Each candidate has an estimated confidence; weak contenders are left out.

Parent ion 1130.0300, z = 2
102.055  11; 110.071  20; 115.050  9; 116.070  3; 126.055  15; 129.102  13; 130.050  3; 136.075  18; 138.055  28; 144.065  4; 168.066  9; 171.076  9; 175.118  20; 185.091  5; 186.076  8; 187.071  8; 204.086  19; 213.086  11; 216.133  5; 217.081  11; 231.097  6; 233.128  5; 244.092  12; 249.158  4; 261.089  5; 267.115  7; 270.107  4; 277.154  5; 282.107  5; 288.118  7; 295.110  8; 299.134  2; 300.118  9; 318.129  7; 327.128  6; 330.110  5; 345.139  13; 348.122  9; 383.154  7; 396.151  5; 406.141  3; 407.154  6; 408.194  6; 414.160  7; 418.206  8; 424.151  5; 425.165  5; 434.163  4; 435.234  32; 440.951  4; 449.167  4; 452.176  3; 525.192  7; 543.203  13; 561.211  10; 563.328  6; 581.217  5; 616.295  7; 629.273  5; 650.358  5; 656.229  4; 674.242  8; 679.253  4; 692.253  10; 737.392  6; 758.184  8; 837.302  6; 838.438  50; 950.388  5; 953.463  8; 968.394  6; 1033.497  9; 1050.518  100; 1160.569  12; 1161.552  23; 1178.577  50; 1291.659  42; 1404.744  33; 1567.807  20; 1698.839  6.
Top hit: GGETSEMYLIQPDTSSKPYR
Probability: 0.99
Mods: none; Chemical formula: C97H151N25O35S; Calculated mass: 2258.0525 Da; Share of listed intensity explained: 77%; From protein: Fibrinogen beta chain (Fgb, P14480); Position in protein: 236-255; Species: Rattus norvegicus; Precursor neutral mass: 2258.045 Da
Fragment matches:
* 1050.518 = y9
* 1178.577 = y10
* 838.438 = y7
* 1291.659 = y11
* 1404.744 = y12
* 435.234 = y3
* 1161.552 = y10-NH3
* 1567.807 = y13
* 175.118 = y1
* 136.075 = imm. Y
* 345.139 = b4
* 543.203 = b6-H2O
* 244.092 = b3
* 1160.569 = y10-H2O
* 213.086 = PD internal
* 102.055 = imm. E
* 217.081 = SE internal
* 561.211 = b6
* 692.253 = b7
* 348.122 = SEM internal
* 115.050 = b2
* 300.118 = ETS-H2O internal
* 1033.497 = y9-NH3
* 674.242 = b7-H2O
* 187.071 = GE internal
* 418.206 = y3-NH3
* 953.463 = y8
* 295.110 = MY internal
* 318.129 = ETS internal
* 616.295 = PDTSSK internal
* 288.118 = GET internal
* 414.160 = b5-H2O
* 267.115 = MY-CO internal
* 408.194 = MYL internal
* 563.328 = y4
* 737.392 = y6
* 1698.839 = y14
* 231.097 = ET internal
* 327.128 = b4-H2O
* 968.394 = b9
* 837.302 = b8-H2O
* 261.089 = EM internal
* 950.388 = b9-H2O
* 424.151 = EMY internal
* 650.358 = y5
* 277.154 = YL internal
* 185.091 = PD-CO internal
* 330.110 = SEM-H2O internal
* 216.133 = SK internal
* 449.167 = TSEM internal
* 270.107 = GET-H2O internal
* 249.158 = YL-CO internal
* 406.141 = EMY-H2O internal

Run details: The material is from Rattus norvegicus. Recorded for this sample: method: nanoLC-MS/MS, data-dependent acquisition, label-free. The proteins had been digested by trypsin.